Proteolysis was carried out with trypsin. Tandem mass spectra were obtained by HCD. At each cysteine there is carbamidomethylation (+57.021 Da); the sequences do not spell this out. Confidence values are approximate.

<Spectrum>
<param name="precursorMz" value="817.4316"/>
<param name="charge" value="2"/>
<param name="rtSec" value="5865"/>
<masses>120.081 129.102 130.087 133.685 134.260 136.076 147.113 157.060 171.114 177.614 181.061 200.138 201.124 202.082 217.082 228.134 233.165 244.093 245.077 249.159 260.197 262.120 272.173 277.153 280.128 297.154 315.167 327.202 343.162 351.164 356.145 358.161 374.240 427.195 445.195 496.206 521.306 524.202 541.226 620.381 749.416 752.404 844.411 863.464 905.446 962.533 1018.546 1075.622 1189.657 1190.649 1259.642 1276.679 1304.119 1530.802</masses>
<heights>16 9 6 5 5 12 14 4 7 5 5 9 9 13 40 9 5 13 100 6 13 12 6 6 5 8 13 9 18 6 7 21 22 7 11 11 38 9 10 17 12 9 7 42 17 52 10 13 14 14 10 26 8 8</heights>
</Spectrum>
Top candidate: DELSNLVNEVFNLK
Confidence in the match: confident, 99%
Could also be: none
PTMs: none; Calculated monoisotopic mass: 1632.8359 Da; Intensity explained: 75%; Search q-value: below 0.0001
What each peak is: 120.081 (Imm-F), 129.102 (y1-H2O), 130.087 (y1-NH3), 147.113 (y1), 200.138 (int. NL-CO), 201.124 (int. LS), 202.082 (int. SN), 217.082 (a2), 228.134 (int. NL), 244.093 (int. NE), 245.077 (b2), 260.197 (y2), 262.120 (int. FN), 297.154 (int. LSN-H2O), 315.167 (int. LSN), 327.202 (int. NLV), 343.162 (int. VNE), 358.161 (b3), 374.240 (y3), 445.195 (b4), 521.306 (y4), 541.226 (b5-H2O), 620.381 (y5), 749.416 (y6), 863.464 (y7), 962.533 (y8), 1075.622 (y9), 1189.657 (y10), 1276.679 (y11)